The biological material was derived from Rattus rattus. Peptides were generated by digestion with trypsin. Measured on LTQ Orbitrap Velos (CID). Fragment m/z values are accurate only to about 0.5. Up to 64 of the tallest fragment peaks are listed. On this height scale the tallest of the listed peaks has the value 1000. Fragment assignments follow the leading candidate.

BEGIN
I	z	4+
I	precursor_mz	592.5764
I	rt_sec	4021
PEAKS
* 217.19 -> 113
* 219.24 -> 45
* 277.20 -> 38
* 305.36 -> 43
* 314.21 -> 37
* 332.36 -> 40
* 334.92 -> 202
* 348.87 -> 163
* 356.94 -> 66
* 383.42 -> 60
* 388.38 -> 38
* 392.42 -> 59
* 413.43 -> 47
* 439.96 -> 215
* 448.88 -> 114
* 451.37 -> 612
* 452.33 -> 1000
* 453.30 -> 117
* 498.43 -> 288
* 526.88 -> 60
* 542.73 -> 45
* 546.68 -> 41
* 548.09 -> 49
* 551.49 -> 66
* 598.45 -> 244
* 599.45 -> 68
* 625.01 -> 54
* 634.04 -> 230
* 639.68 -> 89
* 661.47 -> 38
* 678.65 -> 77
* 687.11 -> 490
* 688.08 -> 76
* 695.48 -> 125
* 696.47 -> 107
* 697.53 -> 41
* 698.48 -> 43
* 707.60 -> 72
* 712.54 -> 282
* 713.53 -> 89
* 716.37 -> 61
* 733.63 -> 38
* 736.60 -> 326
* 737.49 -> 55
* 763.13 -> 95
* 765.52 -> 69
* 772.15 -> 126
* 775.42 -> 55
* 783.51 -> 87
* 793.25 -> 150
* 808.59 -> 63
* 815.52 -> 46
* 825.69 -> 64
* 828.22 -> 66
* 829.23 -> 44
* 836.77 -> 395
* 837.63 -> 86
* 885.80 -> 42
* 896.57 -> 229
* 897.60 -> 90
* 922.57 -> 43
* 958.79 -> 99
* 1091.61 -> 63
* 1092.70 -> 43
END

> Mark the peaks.
y1 = 451.37; y2 = 598.45; y3 = 712.54; y4 = 825.69; y4^2 = 413.43; y6^2 = 551.49; y9^2 = 687.11; y10^2 = 736.60; y11^2 = 793.25; y12^2 = 836.77; y14^2 = 958.79; b1 = 452.33; b3^2 = 348.87; b4 = 783.51; b5 = 896.57; b5^2 = 448.88; b6^2 = 498.43; b7^2 = 526.88; b9^2 = 634.04; b10^2 = 707.60; b11^2 = 772.15; y3-NH3 = 695.48; y4-NH3 = 808.59; b4-H2O = 765.52; b10-H2O^2 = 698.48; b11-H2O^2 = 763.13; b1 13C = 453.30; y2 13C = 599.45; y3 13C = 713.53; b5 13C = 897.60

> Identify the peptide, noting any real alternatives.
(itraq8)-M(ox)PFSLVGDVFELNFK(itraq8)
Est. probability: 99%

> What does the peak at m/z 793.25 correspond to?
The peak at m/z 793.25 belongs to y11^2, i.e. the last 11 residues (LVGDVFELNFK), charge 2+.

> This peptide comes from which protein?
Dolichyl-diphosphooligosaccharide--protein glycosyltransferase subunit 2 (Rpn2, P25235, Rattus norvegicus), residues 323 to 337.

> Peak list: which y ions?
y1, y2, y3, y4, y6, y9, y10, y11, y12 and y14.